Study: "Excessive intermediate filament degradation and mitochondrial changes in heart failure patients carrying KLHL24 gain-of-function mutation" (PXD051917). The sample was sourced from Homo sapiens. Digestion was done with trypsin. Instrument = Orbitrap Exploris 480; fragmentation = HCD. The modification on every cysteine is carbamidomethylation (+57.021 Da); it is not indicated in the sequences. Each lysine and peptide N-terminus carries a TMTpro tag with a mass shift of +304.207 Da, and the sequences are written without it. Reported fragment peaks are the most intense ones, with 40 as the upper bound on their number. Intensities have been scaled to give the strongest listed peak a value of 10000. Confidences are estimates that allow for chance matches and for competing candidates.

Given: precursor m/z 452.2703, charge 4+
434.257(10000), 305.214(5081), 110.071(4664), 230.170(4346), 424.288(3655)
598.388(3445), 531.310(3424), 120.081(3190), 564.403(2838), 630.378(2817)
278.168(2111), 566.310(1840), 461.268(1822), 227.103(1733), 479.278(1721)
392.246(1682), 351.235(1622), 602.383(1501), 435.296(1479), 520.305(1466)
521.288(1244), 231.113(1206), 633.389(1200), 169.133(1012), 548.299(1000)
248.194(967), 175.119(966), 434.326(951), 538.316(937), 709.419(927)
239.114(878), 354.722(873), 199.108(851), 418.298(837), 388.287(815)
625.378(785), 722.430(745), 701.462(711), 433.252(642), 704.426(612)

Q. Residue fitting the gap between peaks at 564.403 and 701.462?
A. Taking the difference yields 137.059, in agreement with histidine (H), residue mass 137.059.

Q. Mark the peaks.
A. 564.403 y2 +LK, 701.462 y3 +H, 351.235 y3++, 392.246 b1 +S, 479.278 b2 +S, 566.310 b3 +S, 461.268 b2-H2O, 548.299 b3-H2O, 538.316 a3, 110.071 imm(H), 305.214 intact tag

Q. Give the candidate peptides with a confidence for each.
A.
#1 SSSPELVTHLK (0.99)

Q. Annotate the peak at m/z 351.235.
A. The ion y3++ accounts for m/z 351.235: the last 3 residues (HLK), charge 2+.

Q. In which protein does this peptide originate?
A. Rho GTPase-activating protein 1 (ARHGAP1, Q07960), residues 49 to 59.

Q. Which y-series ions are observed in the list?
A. y2 and y3.